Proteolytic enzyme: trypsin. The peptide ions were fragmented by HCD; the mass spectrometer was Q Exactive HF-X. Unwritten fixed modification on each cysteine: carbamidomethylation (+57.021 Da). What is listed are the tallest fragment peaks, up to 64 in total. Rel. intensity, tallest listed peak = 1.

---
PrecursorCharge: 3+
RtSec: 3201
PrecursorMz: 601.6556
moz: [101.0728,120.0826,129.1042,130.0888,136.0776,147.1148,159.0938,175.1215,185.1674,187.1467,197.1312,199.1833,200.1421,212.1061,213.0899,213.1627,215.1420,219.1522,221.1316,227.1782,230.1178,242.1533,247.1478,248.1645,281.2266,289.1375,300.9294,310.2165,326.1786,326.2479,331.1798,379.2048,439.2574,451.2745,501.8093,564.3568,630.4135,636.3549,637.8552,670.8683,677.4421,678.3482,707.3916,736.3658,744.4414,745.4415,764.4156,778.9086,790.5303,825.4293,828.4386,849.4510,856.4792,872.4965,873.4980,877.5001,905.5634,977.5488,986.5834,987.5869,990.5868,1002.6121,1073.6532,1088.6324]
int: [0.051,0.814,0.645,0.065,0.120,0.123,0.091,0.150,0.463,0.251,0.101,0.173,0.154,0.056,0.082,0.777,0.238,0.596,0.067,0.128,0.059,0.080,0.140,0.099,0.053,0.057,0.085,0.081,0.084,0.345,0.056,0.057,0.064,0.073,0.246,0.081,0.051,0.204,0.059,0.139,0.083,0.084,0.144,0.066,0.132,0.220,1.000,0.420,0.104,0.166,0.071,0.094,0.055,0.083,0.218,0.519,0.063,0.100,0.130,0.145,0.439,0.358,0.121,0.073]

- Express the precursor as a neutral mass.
  By the relation M = (m/z − 1.00728) × 3, M is 1801.945 Da.

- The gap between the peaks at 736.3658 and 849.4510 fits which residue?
  Difference 113.0852, in line with leucine or isoleucine (L/I) (residue mass 113.0841).

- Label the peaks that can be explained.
  120.0826: imm(F), 129.1042: y1-H2O, 130.0888: y1-NH3, 136.0776: imm(Y), 147.1148: y1, 219.1522: a2, 247.1478: b2, 248.1645: y2, 379.2048: y3, 670.8683: y11^2+, 736.3658: y6, 778.9086: y13^2+, 828.4386: y14^2+, 849.4510: y7, 977.5488: y8

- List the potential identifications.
  FVTDYSIKIEEVMTK - confident
Likely co-fragmented peptide: KAPDLLIYLR, 2+, precursor 601.38. Ions: 175.1215: y1, 200.1421: b2, 451.2745: y3, 564.3568: y4, 677.4421: y5, 790.5303: y6, 905.5634: y7, 1002.6121: y8, 1073.6532: y9